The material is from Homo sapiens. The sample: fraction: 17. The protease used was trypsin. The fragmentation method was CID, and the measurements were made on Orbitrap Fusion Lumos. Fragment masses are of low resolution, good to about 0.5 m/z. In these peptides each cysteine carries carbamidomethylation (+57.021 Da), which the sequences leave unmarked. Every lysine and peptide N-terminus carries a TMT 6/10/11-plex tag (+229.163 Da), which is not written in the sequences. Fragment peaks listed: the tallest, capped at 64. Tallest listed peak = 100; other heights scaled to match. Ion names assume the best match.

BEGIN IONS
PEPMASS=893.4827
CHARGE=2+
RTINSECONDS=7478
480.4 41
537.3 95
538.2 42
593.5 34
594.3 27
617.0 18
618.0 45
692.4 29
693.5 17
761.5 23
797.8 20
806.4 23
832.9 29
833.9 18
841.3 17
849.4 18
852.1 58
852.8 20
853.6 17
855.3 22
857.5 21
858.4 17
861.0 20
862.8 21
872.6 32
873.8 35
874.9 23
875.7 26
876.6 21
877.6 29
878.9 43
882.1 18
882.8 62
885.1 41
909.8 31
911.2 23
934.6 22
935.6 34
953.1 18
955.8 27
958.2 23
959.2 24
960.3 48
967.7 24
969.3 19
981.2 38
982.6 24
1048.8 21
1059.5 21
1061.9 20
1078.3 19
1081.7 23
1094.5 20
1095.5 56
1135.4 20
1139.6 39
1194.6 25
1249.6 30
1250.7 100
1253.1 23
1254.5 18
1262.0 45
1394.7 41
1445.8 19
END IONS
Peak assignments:
mz,ion
537.3,y5
981.2,y9
1094.5,y10 +L
480.4,b2 +YS
593.5,b3 +L
692.4,b4 +V
934.6,b6 +LE
1249.6,b9 +LSD
538.2,y5 isotope
Candidates:
#1 YSLVLELSDSGAFR (strong, 90%)
Elemental formula: C78[13C]4H129N18[15N]O25
Cleavages seen: 6 of 13
Protein match: Adipocyte plasma membrane-associated protein (APMAP, Q9HDC9)
Protein's organism: Homo sapiens